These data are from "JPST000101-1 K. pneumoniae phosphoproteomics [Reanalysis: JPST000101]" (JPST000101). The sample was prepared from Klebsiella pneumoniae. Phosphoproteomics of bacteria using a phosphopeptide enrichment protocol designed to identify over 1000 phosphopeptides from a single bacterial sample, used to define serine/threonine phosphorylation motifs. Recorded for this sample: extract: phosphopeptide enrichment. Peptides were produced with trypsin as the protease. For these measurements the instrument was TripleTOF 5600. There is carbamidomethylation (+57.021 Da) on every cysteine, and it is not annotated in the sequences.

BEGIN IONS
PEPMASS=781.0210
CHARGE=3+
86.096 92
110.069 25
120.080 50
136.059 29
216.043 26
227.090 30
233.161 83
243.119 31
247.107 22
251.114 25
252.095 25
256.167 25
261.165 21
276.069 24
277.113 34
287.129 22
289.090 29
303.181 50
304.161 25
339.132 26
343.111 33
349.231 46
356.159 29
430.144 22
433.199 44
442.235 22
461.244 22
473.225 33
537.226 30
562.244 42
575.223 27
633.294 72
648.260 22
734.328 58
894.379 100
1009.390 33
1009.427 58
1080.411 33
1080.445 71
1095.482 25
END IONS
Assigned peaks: 304.161 y(2) | 433.199 y(3) | 562.244 y(4) | 633.294 y(5) | 734.328 y(6) | 894.379 y(7) | 1009.390 y(8) | 1080.411 y(9) | 461.244 b(4) | 233.161 a(2) | 86.096 immonium L/I | 120.080 immonium F
Top hit: LFEAASQCAGLLADCTAEEER
Estimated confidence: good, 90%
PTMs: only the fixed ones | Monoisotopic mass: 2340.0362 Da | Intensity explained: 43% | Bonds covered: 9 of 20 | Residues whose order the peaks leave open: L1-A4, A5-L12, E20-R21